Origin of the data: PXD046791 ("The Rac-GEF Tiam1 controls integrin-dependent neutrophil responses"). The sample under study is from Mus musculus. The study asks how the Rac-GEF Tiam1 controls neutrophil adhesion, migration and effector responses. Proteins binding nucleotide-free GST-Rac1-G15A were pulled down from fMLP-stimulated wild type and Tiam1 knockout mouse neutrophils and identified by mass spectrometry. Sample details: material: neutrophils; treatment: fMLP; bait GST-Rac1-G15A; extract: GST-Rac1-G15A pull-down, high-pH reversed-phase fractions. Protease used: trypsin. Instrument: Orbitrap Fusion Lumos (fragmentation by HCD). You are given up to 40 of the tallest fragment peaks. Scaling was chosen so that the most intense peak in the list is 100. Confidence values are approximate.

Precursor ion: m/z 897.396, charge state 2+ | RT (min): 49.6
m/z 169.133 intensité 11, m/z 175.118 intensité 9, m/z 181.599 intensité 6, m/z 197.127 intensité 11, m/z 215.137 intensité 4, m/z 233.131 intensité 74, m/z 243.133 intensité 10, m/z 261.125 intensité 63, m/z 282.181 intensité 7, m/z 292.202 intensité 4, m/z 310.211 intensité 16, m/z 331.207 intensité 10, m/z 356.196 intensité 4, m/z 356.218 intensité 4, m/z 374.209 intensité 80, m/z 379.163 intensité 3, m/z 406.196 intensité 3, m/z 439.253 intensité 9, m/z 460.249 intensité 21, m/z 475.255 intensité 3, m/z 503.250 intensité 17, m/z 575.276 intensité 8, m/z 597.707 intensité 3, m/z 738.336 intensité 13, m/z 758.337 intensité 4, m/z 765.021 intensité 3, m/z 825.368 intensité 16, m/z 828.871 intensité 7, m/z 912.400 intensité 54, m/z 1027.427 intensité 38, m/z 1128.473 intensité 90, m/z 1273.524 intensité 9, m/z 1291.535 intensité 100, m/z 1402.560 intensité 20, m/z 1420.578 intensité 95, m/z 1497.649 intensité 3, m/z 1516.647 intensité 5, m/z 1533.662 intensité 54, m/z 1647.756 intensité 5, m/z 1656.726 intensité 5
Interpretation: M[+15.9949]LLEYTDSSYDEK[+27.9949]R
ID confidence: 0.90
PTMs: oxidation on M1 and formylation on K13
Elemental formula: C76H116N18O30S
Backbone bonds with an ion: 12 of 13
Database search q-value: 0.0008
Organism: Mus musculus
Precursor neutral mass: 1792.777 Da
Stretches of unproven order: M1-L2
Assignments:
- 175.118: y1
- 197.127: b2-64
- 215.137: internal LE-28
- 233.131: a2
- 243.133: internal LE
- 261.125: b2
- 310.211: b3-64
- 331.207: y2
- 356.196: b3-18
- 356.218: internal LLE
- 374.209: b3
- 406.196: internal LEY
- 439.253: b4-64
- 460.249: y3
- 475.255: a4
- 503.250: b4
- 575.276: y4
- 738.336: y5
- 825.368: y6
- 912.400: y7
- 1027.427: y8
- 1128.473: y9
- 1273.524: y10-18
- 1291.535: y10
- 1402.560: y11-18
- 1420.578: y11
- 1516.647: y12-17
- 1533.662: y12